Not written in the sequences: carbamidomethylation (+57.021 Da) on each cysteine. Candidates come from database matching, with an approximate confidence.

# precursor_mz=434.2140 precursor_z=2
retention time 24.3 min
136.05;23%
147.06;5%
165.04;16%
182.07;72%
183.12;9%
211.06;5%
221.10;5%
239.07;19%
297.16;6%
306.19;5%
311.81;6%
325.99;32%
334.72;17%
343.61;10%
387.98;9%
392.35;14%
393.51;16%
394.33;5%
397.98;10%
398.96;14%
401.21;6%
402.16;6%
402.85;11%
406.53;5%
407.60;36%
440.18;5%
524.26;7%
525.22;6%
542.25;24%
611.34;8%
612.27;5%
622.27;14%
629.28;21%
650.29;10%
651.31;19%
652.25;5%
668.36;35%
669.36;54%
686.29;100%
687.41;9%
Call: QVSLNSGY
Reliability: 99%
Modified residues: none
Backbone bonds with an ion: 4 of 7
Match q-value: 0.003
Precursor neutral mass: 866.413 Da
Residues whose order the peaks leave open: Q1-L4
Assignments: 182.07 (y1) | 239.07 (y2) | 325.99 (y3) | 440.18 (y4) | 542.25 (b5) | 629.28 (b6) | 686.29 (b7) | 165.04 (y1-NH3) | 221.10 (y2-H2O) | 622.27 (y6-H2O) | 211.06 (b2-NH3) | 297.16 (b3-H2O) | 524.26 (b5-H2O) | 611.34 (b6-H2O) | 668.36 (b7-H2O) | 136.05 (imm Y) | 687.41 (b7 iso1)

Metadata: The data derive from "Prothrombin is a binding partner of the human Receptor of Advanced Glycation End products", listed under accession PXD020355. In terms of species, the sample is from Homo sapiens. The study searched for new binding partners of the receptor for advanced glycation end products (RAGE) in human plasma. It used pull-down assays with the RAGE ectodomain, separated the bound proteins by SDS-PAGE, and identified excised gel bands by LC-MS/MS. Each run is one gel spot or band from a pull-down experiment. Sample details: material: plasma; extract: pull-down eluate, SDS-PAGE gel band, trypsin and chymotrypsin in-gel digest; fraction: gel spot 35. Proteolysis was carried out with chymotrypsin. Instrument: LTQ Orbitrap (fragmentation by CID). Fragment m/z values are accurate only to about 0.5.